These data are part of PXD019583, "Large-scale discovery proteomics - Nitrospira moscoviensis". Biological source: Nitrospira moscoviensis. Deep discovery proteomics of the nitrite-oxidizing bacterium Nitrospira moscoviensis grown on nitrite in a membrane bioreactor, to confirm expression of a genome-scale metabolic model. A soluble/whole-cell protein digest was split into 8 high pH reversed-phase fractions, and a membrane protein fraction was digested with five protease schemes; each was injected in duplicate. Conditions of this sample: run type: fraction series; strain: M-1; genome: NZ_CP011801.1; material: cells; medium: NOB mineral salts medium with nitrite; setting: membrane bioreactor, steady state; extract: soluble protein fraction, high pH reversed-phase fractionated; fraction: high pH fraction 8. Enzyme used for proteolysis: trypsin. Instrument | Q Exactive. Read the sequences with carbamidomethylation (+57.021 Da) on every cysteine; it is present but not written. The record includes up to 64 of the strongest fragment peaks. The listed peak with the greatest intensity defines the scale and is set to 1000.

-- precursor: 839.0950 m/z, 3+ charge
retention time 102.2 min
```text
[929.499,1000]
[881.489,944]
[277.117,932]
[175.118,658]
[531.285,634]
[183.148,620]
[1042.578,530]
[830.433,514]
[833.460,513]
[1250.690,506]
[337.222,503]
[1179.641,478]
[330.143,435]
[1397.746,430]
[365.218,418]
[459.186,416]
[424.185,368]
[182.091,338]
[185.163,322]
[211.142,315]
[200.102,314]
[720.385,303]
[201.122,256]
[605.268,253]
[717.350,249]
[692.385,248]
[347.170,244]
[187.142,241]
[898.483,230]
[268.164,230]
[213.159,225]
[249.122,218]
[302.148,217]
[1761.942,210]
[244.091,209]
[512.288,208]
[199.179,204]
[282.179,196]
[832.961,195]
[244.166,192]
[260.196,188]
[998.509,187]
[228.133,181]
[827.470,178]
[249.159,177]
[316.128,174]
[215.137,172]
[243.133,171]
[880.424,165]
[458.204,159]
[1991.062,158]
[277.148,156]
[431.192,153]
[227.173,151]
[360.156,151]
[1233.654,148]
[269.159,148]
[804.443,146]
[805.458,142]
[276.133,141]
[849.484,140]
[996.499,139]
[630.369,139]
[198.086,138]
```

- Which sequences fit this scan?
  QAFEFMPGPIFAHIVLADEINR (very strong, 99%)

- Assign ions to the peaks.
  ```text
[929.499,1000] y8
[881.489,944] y16²⁺
[277.117,932] int FE
[175.118,658] y1
[531.285,634] y4
[183.148,620] int PI-CO
[1042.578,530] y9
[830.433,514] y7
[833.460,513] ?
[1250.690,506] y11
[337.222,503] ?
[1179.641,478] y10
[330.143,435] b3-NH3
[1397.746,430] y12
[365.218,418] int PGPI
[459.186,416] b4-NH3
[424.185,368] int FEF
[182.091,338] b2-H2O
[185.163,322] int IV-CO
[211.142,315] int PI
[200.102,314] b2
[720.385,303] ?
[201.122,256] ?
[605.268,253] b5-H2O
[717.350,249] y6
[692.385,248] ?
[347.170,244] b3
[187.142,241] ?
[898.483,230] ?
[268.164,230] int GPI
[213.159,225] int IV
[249.122,218] int FE-CO
[302.148,217] ?
[1761.942,210] y16
[244.091,209] ?
[512.288,208] int PGPIF
[199.179,204] ?
[282.179,196] ?
[832.961,195] y15²⁺
[244.166,192] ?
[260.196,188] ?
[998.509,187] ?
[228.133,181] int IN
[827.470,178] ?
[249.159,177] ?
[316.128,174] ?
[215.137,172] int EI-CO
[243.133,171] int EI
[880.424,165] ?
[458.204,159] b4-H2O
[1991.062,158] ?
[277.148,156] ?
[431.192,153] ?
[227.173,151] ?
[360.156,151] ?
[1233.654,148] y11-NH3
[269.159,148] ?
[804.443,146] y14²⁺
[805.458,142] ?
[276.133,141] ?
[849.484,140] ?
[996.499,139] ?
[630.369,139] ?
[198.086,138] ?
```